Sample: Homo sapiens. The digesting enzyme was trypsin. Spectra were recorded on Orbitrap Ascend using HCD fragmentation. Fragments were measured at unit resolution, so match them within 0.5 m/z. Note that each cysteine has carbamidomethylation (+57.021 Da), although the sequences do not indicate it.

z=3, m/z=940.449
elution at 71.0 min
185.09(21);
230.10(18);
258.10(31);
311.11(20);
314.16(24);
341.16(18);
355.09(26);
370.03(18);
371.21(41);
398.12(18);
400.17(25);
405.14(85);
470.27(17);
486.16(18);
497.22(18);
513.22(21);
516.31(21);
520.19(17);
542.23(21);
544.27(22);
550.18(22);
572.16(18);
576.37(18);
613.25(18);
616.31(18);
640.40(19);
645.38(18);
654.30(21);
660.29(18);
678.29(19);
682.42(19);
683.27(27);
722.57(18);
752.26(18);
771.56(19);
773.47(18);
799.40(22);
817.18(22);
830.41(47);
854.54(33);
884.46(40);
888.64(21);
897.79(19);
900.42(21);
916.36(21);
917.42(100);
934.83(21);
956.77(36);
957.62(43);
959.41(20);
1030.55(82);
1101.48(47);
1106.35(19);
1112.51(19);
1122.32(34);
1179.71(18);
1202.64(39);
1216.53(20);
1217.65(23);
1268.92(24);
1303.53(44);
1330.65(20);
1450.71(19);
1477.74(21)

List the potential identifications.
AVSTGVQAGIPMPCFTTALSFYDGYR(+10) (confidence 99%)

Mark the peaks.
mz,ion
185.09,y1
230.10,a3
258.10,b3
341.16,b4-H2O
398.12,b5-H2O
405.14,y3
497.22,b6-H2O
520.19,y4
683.27,y5
830.41,y6
854.54,y14++
884.46,b10
900.42,y7-NH3
917.42,y7
959.41,y16-H2O++
1030.55,y8
1101.48,y9
1112.51,b12
1202.64,y10 or y21++
1303.53,y11
1450.71,y12

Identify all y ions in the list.
y1, y3, y4, y5, y6, y7, y8, y9, y11, y12 and y14.

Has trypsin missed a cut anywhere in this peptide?
No missed sites.